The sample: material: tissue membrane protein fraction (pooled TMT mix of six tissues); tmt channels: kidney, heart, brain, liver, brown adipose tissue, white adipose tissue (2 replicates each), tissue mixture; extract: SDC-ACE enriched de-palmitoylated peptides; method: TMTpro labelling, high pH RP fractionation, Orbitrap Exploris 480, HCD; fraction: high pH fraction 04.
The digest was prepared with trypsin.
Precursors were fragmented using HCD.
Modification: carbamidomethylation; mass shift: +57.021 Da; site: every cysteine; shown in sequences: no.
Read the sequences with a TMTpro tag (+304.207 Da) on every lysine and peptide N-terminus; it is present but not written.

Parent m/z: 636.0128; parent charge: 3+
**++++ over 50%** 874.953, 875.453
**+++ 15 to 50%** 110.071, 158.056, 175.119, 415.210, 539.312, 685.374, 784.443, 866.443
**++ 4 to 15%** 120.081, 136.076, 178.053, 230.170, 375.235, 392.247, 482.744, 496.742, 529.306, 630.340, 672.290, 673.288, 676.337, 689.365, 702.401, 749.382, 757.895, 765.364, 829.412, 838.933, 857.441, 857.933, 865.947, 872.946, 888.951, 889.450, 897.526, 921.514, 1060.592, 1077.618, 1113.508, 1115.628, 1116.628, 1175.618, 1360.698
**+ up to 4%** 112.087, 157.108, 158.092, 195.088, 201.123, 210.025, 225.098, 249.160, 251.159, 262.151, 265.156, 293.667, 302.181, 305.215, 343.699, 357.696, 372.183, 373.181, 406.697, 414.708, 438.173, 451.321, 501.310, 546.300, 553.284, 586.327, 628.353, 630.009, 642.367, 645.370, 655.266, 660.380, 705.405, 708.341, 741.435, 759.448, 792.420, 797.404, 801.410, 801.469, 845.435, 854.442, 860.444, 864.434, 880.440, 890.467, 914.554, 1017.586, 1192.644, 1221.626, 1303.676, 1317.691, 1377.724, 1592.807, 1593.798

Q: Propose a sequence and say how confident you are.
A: SHGQDYLVGNRLSR - 99%

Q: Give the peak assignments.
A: Imm-H 110.071, Imm-R-NH3 112.087, Imm-Y 136.076, y1-H2O 157.108, y1-NH3 158.092, y1 175.119, HG internal 195.088, LS internal 201.123, y2 262.151, b2(2+) 265.156, b3(2+) 293.667, tag ion 305.215, b4(2+) 357.696, y3 375.235, b1 392.247, b5-NH3(2+) 406.697, b5(2+) 415.210, HGQD internal 438.173, b6(2+) 496.742, a2 501.310, b2 529.306, y9(2+) 539.312, b7(2+) 553.284, b3 586.327, y5-NH3 628.353, prec-H2O(3+) 630.009, prec-NH3(3+) 630.340, y6-NH3 685.374, y12(2+) 689.365, y6 702.401, y13-NH3(2+) 749.382, y13(2+) 757.895, y7-NH3 784.443, y7 801.469, b5 829.412, y8-NH3 897.526, y8 914.554, y9-NH3 1060.592, y9 1077.618, y10-NH3 1175.618, y10 1192.644, y11-NH3 1303.676, y12-NH3 1360.698, y12 1377.724

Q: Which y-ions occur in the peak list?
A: y1, y2, y3, y6, y7, y8, y9, y10, y12 and y13.

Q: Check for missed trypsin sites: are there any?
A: 1 in total, after R11.

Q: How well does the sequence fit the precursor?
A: The deviation from the calculated m/z of 636.0120 is +1.3 ppm.